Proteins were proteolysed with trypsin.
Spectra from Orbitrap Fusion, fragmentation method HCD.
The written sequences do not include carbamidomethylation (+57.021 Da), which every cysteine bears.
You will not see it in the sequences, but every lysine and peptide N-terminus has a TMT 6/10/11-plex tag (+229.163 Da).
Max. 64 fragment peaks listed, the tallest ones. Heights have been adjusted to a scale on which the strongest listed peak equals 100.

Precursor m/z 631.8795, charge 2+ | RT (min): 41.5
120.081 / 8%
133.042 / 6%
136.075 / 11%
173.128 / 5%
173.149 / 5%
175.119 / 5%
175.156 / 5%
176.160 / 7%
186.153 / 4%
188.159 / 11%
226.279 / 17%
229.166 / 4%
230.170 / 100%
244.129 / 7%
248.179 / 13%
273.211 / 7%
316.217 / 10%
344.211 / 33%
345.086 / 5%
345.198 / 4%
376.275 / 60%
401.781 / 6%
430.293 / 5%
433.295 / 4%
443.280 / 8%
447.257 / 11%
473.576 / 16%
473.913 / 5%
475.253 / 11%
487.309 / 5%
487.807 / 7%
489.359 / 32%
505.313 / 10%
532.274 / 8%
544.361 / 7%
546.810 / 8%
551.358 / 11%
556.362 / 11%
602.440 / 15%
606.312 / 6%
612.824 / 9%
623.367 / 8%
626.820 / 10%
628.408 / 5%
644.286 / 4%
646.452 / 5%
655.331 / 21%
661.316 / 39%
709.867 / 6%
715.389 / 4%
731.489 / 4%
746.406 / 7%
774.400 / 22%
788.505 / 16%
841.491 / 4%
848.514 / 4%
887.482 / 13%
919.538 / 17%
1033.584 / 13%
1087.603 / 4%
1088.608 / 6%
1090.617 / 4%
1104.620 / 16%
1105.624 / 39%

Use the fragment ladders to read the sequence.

Precursor m/z 631.8795 at 2+ works out to 1261.744 Da neutral mass.

From a start of water plus a proton (19.018), the y ions read from the C-terminal end:
y1 376.275: +357.257 = K(+229.16)
y2 489.359: +113.084 = L/I
y3 602.440: +113.081 = L/I
y4 731.489: +129.049 = E
y5 788.505: +57.016 = G
y6 919.538: +131.033 = M
Whole peptide (MH+) minus the last y ion: 343.21 = N with the terminal +229.16

b series, read from the N-terminus, beginning at a proton (1.007):
b1 344.211: +343.204 = N with the terminal +229.16
b2 475.253: +131.042 = M
b3 532.274: +57.021 = G
b4 661.316: +129.042 = E
b5 774.400: +113.084 = L/I
b6 887.482: +113.082 = L/I
Subtract the last b ion from the whole peptide (MH+, less water): 357.26 = K(+229.16)

Peptide match NMGEILK; calc. mass 1261.747 Da. These steps cannot tell L from I.

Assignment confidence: firm
Fragment matches: intact tag (230.170) | a1 (316.217) | b1 (344.211) | y1 (376.275) | a2 (447.257) | b2 (475.253) | y2 (489.359) | b3 (532.274) | y3 (602.440) | p-NH3^2+ (623.367) | b4-NH3 (644.286) | b4 (661.316) | y4 (731.489) | a5 (746.406) | b5 (774.400) | y5 (788.505) | b6 (887.482) | y6 (919.538)